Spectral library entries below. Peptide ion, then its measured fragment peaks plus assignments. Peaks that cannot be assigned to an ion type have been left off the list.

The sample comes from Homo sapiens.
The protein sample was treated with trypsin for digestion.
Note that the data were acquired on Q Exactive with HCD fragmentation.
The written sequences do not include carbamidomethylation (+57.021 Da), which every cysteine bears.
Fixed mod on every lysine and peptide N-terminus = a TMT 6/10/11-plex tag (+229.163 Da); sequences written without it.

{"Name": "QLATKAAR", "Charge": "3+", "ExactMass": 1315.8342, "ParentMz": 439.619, "data": {"942.60": [3, "y7-NH3"], "846.54": [2, "y6"], "571.87": [8, "b7++"], "542.35": [8, "b3"], "536.35": [9, "b6++"], "500.83": [29, "b5++"], "480.31": [7, "y7++"], "471.31": [18, "b2"], "423.77": [3, "y6++"], "358.23": [26, "b1"], "330.23": [15, "a1"], "230.17": [100, "cleaved tag"], "229.13": [3, "y2-NH3"], "175.12": [40, "y1"], "158.09": [10, "y1-NH3"]}}
Confidence: 0.99

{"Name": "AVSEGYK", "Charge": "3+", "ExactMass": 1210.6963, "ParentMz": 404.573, "data": {"707.39": [3, "y4-H2O"], "673.37": [13, "b5"], "655.36": [3, "b5-H2O"], "616.35": [10, "b4"], "598.34": [3, "b4-H2O"], "596.36": [13, "y3"], "588.36": [6, "a4"], "539.34": [13, "y2"], "487.31": [24, "b3"], "469.30": [28, "b3-H2O"], "459.31": [5, "a3"], "400.28": [31, "b2"], "376.28": [100, "y1"], "372.28": [10, "a2"], "359.25": [3, "y1-NH3"], "301.21": [31, "b1"], "273.21": [8, "a1"], "230.17": [44, "cleaved tag"], "136.08": [51, "imm. Y"]}}
Confidence: 0.99

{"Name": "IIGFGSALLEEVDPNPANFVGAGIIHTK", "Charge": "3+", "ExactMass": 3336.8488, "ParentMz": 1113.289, "data": {"1784.96": [7, "b15"], "1764.99": [9, "y15"], "1573.87": [50, "b13"], "1555.87": [8, "b13-H2O"], "1553.90": [17, "y13"], "1458.84": [16, "b12"], "1385.81": [16, "y11"], "1359.77": [37, "b11"], "1271.77": [19, "y10"], "1230.73": [30, "b10"], "1124.70": [38, "y9"], "1101.69": [38, "b9"], "1025.63": [78, "y8"], "1007.62": [7, "y8-H2O"], "988.60": [99, "b8"], "968.61": [18, "y7"], "960.61": [8, "a8"], "897.57": [31, "y6"], "875.52": [100, "b7"], "857.51": [16, "b7-H2O"], "847.52": [11, "a7"], "840.55": [11, "y5"], "804.48": [41, "b6"], "786.47": [15, "b6-H2O"], "777.45": [14, "y13++"], "776.49": [8, "a6"], "727.47": [51, "y4"], "717.45": [20, "b5"], "660.43": [25, "b4"], "641.30": [12, "internal PNPANF"], "632.43": [8, "a4"], "614.38": [99, "y3"], "596.37": [14, "y3-H2O"], "529.28": [7, "internal PANFV"], "513.36": [24, "b3"], "477.32": [69, "y2"], "456.34": [33, "b2"], "430.21": [24, "internal PANF"], "380.19": [10, "internal PNPA"], "376.28": [39, "y1"], "372.18": [7, "internal LEE"], "343.25": [41, "b1"], "327.13": [6, "internal DPN"], "315.26": [20, "a1"], "307.70": [7, "y3++"], "283.14": [46, "internal NPA"], "262.12": [7, "internal NF"], "259.09": [8, "internal EE"], "243.13": [13, "internal LE"], "230.17": [42, "cleaved tag"], "212.10": [35, "internal PN"], "184.11": [8, "internal PN-CO"], "169.10": [11, "internal PA"]}}
Confidence: 0.99

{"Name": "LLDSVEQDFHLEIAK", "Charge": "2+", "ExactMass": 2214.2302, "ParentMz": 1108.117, "data": {"1768.92": [7, "b13"], "1655.85": [37, "b12"], "1526.80": [24, "b11"], "1498.80": [5, "a11"], "1458.78": [5, "y10"], "1413.72": [35, "b10"], "1385.73": [15, "a10"], "1329.74": [12, "y9"], "1276.66": [42, "b9"], "1248.66": [13, "a9"], "1201.68": [13, "y8"], "1129.59": [100, "b8"], "1099.11": [13, "prec-H2O++"], "1086.65": [26, "y7"], "1014.57": [15, "b7"], "939.58": [29, "y6"], "886.51": [27, "b6"], "858.51": [11, "a6"], "828.43": [18, "b12++"], "802.52": [38, "y5"], "763.90": [7, "b11++"], "757.47": [5, "b5"], "729.47": [23, "a5"], "707.36": [18, "b10++"], "689.44": [54, "y4"], "658.40": [15, "b4"], "560.40": [42, "y3"], "447.31": [57, "y2"], "376.28": [68, "y1"], "230.17": [97, "cleaved tag"]}}
Confidence: 0.99

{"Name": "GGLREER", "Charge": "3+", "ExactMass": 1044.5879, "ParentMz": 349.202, "data": {"742.39": [10, "y6-NH3"], "685.37": [4, "y5-NH3"], "596.37": [5, "b4-NH3"], "572.28": [43, "y4-NH3"], "457.30": [22, "b3"], "436.25": [5, "b6++"], "433.20": [37, "y3"], "429.30": [38, "a3"], "416.18": [11, "y3-NH3"], "415.19": [24, "y3-H2O"], "380.21": [5, "y6++"], "371.72": [12, "b5++"], "344.21": [100, "b2"], "316.22": [23, "a2"], "307.20": [33, "b4++"], "304.16": [61, "y2"], "287.19": [24, "b1"], "286.64": [6, "y4-NH3++"], "286.15": [14, "y2-H2O"], "230.17": [82, "cleaved tag"], "175.12": [85, "y1"], "158.09": [17, "y1-NH3"]}}
Confidence: 0.85
Other possibilities: GGIREER, probability 0.10

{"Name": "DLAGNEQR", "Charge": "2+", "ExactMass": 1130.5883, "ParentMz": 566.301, "data": {"829.42": [45, "b6"], "812.41": [5, "b6-NH3"], "801.43": [31, "a6"], "787.40": [100, "y7"], "700.38": [58, "b5"], "674.32": [26, "y6"], "672.39": [9, "a5"], "603.28": [21, "y5"], "586.34": [46, "b4"], "529.32": [54, "b3"], "501.32": [6, "a3"], "458.28": [62, "b2"], "430.29": [17, "a2"], "345.20": [83, "b1"], "303.18": [94, "y2"], "301.11": [3, "internal GNE"], "286.15": [25, "y2-NH3"], "285.17": [4, "y2-H2O"], "258.11": [4, "internal EQ"], "240.10": [8, "internal EQ-H2O"], "230.17": [57, "cleaved tag"], "175.12": [71, "y1"], "172.07": [4, "internal GN"], "158.09": [21, "y1-NH3"]}}
Confidence: 0.99